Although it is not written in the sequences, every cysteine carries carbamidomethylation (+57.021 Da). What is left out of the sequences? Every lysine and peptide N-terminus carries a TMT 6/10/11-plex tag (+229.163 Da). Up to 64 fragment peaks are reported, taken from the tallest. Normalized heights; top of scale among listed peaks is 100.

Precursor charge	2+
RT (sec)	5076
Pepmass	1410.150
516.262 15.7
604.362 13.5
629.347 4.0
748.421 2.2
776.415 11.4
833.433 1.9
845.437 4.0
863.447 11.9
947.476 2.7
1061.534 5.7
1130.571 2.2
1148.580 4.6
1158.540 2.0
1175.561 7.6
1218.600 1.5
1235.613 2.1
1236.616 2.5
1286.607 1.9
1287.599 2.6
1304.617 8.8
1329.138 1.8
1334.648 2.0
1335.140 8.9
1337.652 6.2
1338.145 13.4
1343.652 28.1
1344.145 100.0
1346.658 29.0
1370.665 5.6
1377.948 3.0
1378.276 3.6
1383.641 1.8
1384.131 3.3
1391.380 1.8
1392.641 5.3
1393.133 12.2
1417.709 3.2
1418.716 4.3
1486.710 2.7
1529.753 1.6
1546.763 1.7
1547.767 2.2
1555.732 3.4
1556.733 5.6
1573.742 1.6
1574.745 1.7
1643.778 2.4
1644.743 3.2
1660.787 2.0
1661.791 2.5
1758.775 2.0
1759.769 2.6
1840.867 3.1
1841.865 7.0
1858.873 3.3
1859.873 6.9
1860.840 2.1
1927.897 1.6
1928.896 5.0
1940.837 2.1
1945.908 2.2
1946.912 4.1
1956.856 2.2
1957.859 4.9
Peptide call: GNDLFSPTSSS(ph)IENNNNDNNK
Chance of being right: 95%
Other contenders: none close
Molecular formula: C107[13C]8H182N31[15N]2O47P
Matched intensity: 31%
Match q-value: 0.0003
Protein match: RNA helicase (PF3D7_1459000, Q8IKP1)
Protein positions: 293-313
Order not shown by the fragments: G1-D3, P7-S9, S11-E13, N17-D18, N19-K21
Interpreted peaks: 516.262 (b3); 604.362 (y3); 863.447 (b6); 776.415 (b5); 1175.561 (y8); 1859.873 (y15-98 13C); 1957.859 (y15 13C); 1148.580 (b9); 1946.912 (y16-98 13C); 629.347 (b4); 845.437 (b6-18); 1858.873 (y15-98); 1644.743 (b13); 947.476 (y6); 1486.710 (y11-98); 1759.769 (b14 13C); 1236.616 (b10 13C); 1956.856 (y15); 1547.767 (b13-98 13C); 748.421 (a5); 1945.908 (y16-98); 1130.571 (b9-18); 1235.613 (b10); 1158.540 (y8-17); 1758.775 (b14); 833.433 (y5); 1574.745 (y12-98 13C); 1546.763 (b13-98); 1573.742 (y12-98)

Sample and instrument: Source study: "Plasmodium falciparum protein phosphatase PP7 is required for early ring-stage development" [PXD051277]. The material is from Plasmodium falciparum 3D7. Recorded for this sample: strain: 3D7 DiCre PP7-HA:loxP; material: schizonts (saponin-lysed parasite pellet); medium: RPMI 1640 with Albumax II in human erythrocytes; extract: SMOAC phosphopeptide enrichment, basic reversed-phase fractionation; tmt channels: vehicle (DMSO) vs rapamycin-induced PP7 disruption, 5 each; fraction: fraction 4. The digesting enzyme was trypsin. Acquisition: CID on Orbitrap Eclipse.